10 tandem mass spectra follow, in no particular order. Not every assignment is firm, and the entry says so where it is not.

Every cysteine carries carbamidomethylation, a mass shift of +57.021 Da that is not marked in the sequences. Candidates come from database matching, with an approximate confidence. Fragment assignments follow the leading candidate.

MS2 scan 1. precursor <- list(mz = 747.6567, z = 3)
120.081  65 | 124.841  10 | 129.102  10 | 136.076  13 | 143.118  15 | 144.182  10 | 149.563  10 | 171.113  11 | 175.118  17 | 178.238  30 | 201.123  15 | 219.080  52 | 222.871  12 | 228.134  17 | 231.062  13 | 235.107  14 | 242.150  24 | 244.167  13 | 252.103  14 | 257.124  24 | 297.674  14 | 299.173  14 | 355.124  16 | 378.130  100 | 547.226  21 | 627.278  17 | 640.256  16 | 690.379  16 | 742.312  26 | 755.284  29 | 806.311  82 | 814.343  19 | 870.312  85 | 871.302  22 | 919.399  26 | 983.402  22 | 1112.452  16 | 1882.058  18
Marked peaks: 175.118 -> y1, 219.080 -> a2, 299.173 -> int(QGL), 547.226 -> y10-H2O²⁺, 640.256 -> y6, 755.284 -> y7, 806.311 -> y8-CH4SO, 814.343 -> b7-H2O, 870.312 -> y8, 919.399 -> y9-CH4SO, 983.402 -> y9
Best candidate: DMQQETVQGLQIDDGGGM(ox)M(ox)R - probable
Share of listed intensity explained: 40%

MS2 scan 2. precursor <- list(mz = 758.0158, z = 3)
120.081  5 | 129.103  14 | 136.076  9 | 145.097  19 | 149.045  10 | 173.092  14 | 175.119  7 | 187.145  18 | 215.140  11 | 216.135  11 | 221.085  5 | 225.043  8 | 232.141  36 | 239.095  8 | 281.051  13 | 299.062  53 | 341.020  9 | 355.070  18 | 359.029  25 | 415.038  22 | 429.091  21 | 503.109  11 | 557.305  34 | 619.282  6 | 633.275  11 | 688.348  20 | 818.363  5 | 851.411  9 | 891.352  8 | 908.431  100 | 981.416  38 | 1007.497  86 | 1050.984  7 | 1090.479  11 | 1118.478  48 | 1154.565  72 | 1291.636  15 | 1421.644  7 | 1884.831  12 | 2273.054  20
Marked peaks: 120.081 -> F immonium, 136.076 -> Y immonium, 145.097 -> a2, 173.092 -> b2, 175.119 -> y1, 216.135 -> int(SK), 232.141 -> y2, 557.305 -> y5, 633.275 -> b11²⁺, 688.348 -> y6, 818.363 -> b8, 851.411 -> y7, 908.431 -> y8, 981.416 -> b9, 1007.497 -> y9, 1090.479 -> a10, 1118.478 -> b10, 1154.565 -> y10, 1291.636 -> y11, 1421.644 -> b13, 1884.831 -> y16
Best candidate: TASKDDEAYHFVGYMPIDGR - secure
Share of listed intensity explained: 67%

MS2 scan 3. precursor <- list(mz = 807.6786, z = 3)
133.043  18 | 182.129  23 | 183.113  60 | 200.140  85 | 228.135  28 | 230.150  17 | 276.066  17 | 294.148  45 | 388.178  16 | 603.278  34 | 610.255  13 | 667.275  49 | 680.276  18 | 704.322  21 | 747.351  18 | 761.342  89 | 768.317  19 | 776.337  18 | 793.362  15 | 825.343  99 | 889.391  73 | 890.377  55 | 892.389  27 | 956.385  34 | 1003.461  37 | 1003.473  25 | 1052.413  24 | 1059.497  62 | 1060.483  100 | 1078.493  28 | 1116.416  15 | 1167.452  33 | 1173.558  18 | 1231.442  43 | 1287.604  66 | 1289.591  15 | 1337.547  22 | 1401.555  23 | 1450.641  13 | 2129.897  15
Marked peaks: 133.043 -> C(cam) immonium, 200.140 -> a2, 228.135 -> b2, 230.150 -> y2-CH4SO, 276.066 -> int(DC), 294.148 -> y2, 388.178 -> b7-H2O²⁺, 603.278 -> y6-CH4SO, 610.255 -> y5, 667.275 -> y6, 704.322 -> y7-CH4SO, 761.342 -> y8-CH4SO, 768.317 -> y7, 776.337 -> b7-NH3, 793.362 -> b7, 825.343 -> y8, 889.391 -> b8-H2O, 890.377 -> b8-NH3, 892.389 -> y9-CH4SO, 956.385 -> y9, 1003.461 -> b9-NH3, 1052.413 -> y10-CH4SO, 1059.497 -> b10-H2O, 1060.483 -> b10-NH3, 1116.416 -> y10, 1167.452 -> y11-CH4SO, 1173.558 -> b11-NH3, 1231.442 -> y11, 1287.604 -> b12-H2O, 1337.547 -> y13-CH4SO, 1401.555 -> y13, 1450.641 -> y14-CH4SO, 2129.897 -> y20-CH4SO
Best candidate: QVAENNHNLGIDCMGTGSNDM(ox)K - secure
Share of listed intensity explained: 87%

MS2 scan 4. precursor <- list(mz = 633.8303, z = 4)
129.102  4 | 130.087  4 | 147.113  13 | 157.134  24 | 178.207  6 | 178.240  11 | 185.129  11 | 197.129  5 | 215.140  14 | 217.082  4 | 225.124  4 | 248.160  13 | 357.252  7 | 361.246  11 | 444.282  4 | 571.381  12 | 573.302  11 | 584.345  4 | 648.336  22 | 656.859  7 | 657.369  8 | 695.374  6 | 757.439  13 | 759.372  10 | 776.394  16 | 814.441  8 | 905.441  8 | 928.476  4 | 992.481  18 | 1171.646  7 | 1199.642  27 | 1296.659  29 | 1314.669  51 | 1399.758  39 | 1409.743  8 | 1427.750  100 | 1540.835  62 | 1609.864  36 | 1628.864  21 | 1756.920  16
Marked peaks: 129.102 -> y1-H2O, 130.087 -> y1-NH3, 147.113 -> y1, 197.129 -> int(TL-H2O), 215.140 -> int(TL), 217.082 -> int(SE), 357.252 -> y3, 444.282 -> y4, 573.302 -> y5-H2O, 584.345 -> y6-CH4SO, 648.336 -> y6, 759.372 -> y7-NH3, 776.394 -> y7, 814.441 -> b14²⁺, 905.441 -> y8, 928.476 -> y9-CH4SO, 992.481 -> y9, 1296.659 -> b11-H2O, 1314.669 -> b11, 1399.758 -> a12, 1409.743 -> b12-H2O, 1427.750 -> b12, 1540.835 -> b13, 1609.864 -> b14-H2O, 1756.920 -> b15
Best candidate: IDLRDDRETLSLLSEQGM(ox)SPLK - probable
Share of listed intensity explained: 74%

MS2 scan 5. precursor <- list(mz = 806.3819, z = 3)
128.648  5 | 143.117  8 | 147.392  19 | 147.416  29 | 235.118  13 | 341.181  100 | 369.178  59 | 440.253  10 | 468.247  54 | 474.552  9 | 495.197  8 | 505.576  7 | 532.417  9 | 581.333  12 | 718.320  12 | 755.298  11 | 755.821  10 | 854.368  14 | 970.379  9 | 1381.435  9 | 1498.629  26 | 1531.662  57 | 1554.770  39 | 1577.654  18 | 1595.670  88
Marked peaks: 235.118 -> int(PH), 341.181 -> a4, 369.178 -> b4, 440.253 -> a5, 468.247 -> b5, 581.333 -> b6, 1498.629 -> y14, 1577.654 -> y15-H2O, 1595.670 -> y15
Best candidate: (pyro)-QSGIVLLQPHGMEGM(ox)GPEHSSAR - outside chance; or (pyro)-QSGIVLLQPHGM(ox)EGMGPEHSSAR - outside chance
Positional isomers that this scan does not fully resolve.

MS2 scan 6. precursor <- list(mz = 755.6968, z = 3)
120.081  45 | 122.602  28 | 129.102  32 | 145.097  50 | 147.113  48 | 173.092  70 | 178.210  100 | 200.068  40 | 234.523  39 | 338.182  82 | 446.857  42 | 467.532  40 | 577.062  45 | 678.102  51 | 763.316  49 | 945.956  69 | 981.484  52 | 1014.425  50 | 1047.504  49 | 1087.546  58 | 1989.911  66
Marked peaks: 120.081 -> F immonium, 145.097 -> a2, 173.092 -> b2, 338.182 -> y2, 945.956 -> y15²⁺, 981.484 -> y16²⁺, 1087.546 -> y9
Best candidate: TAMAFLQDYHHSPSILDYR - probable
Share of listed intensity explained: 39%

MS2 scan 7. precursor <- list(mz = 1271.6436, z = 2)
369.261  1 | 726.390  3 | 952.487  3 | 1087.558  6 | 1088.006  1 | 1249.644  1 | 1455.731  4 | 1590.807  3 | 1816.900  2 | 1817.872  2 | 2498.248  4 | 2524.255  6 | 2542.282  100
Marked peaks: 369.261 -> b3, 726.390 -> y6, 952.487 -> y8, 1087.558 -> b11, 1455.731 -> y13, 1590.807 -> b16, 1816.900 -> b18, 2542.282 -> parent
Best candidate: VLRPPGGGHTDIFGGEPEPQQTPR - uncertain

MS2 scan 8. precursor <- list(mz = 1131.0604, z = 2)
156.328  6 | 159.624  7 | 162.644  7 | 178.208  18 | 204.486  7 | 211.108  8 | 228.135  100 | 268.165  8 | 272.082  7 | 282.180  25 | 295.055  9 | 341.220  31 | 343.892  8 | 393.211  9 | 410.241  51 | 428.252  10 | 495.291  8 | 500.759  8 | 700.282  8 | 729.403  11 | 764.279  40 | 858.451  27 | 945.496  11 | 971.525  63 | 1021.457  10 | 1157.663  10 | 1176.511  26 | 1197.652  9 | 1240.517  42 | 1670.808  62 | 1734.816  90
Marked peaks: 211.108 -> b2-NH3, 228.135 -> b2, 268.165 -> int(PGI), 341.220 -> b3, 410.241 -> b4-H2O, 428.252 -> b4, 495.291 -> int(PGILN), 700.282 -> y6-CH4SO, 764.279 -> y6, 1240.517 -> y10, 1670.808 -> y15-CH4SO, 1734.816 -> y15
Best candidate: VQLSVPGILNPHELPEEM(ox)QD - probable
Share of listed intensity explained: 62%

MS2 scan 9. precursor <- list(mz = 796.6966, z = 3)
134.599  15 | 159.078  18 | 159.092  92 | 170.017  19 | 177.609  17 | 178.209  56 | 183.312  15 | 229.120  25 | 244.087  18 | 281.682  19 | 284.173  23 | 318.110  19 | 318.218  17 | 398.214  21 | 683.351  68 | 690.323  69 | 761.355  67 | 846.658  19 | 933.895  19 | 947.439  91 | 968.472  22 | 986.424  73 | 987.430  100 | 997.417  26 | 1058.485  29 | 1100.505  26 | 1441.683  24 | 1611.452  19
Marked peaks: 159.078 -> a2, 159.092 -> W immonium, 229.120 -> int(DI), 284.173 -> y2, 318.110 -> b3, 398.214 -> y3, 690.323 -> y5, 761.355 -> y6, 947.439 -> y7, 987.430 -> b17-NH3²⁺, 1058.485 -> y8-NH3
Best candidate: EGMVTMHDILDAQWAYENHK - probable
Share of listed intensity explained: 54%

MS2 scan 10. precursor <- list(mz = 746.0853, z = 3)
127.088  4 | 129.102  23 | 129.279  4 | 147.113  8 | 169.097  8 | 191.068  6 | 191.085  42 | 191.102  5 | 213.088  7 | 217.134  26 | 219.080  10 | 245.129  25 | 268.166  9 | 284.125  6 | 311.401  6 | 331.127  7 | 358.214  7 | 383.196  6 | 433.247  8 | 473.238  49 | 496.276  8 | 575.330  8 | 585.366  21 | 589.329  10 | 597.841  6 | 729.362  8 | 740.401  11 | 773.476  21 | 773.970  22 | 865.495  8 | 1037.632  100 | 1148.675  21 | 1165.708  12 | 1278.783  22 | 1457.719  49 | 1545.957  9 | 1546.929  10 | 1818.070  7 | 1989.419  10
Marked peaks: 129.102 -> y1-H2O, 147.113 -> y1, 169.097 -> int(AP), 191.085 -> a2, 213.088 -> int(DP), 217.134 -> int(PF-CO), 219.080 -> b2, 245.129 -> int(PF), 268.166 -> int(PAV), 284.125 -> int(DPA), 358.214 -> int(PFL), 383.196 -> int(DPAV), 473.238 -> int(PFLD), 585.366 -> y5, 740.401 -> parent-NH3³⁺, 773.476 -> y14²⁺, 1037.632 -> y9, 1148.675 -> y10-NH3, 1165.708 -> y10, 1278.783 -> y11, 1545.957 -> y14
Best candidate: M(ox)APFLDPAVIQPQVKPVLEK - probable
Share of listed intensity explained: 70%

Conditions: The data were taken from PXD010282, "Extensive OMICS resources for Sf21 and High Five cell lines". Organisms in this study: Spodoptera frugiperda and Trichoplusia ni. Proteolysis was carried out with trypsin. Multiply charged fragments may be listed at their singly charged m/z, since the data were charge-deconvoluted.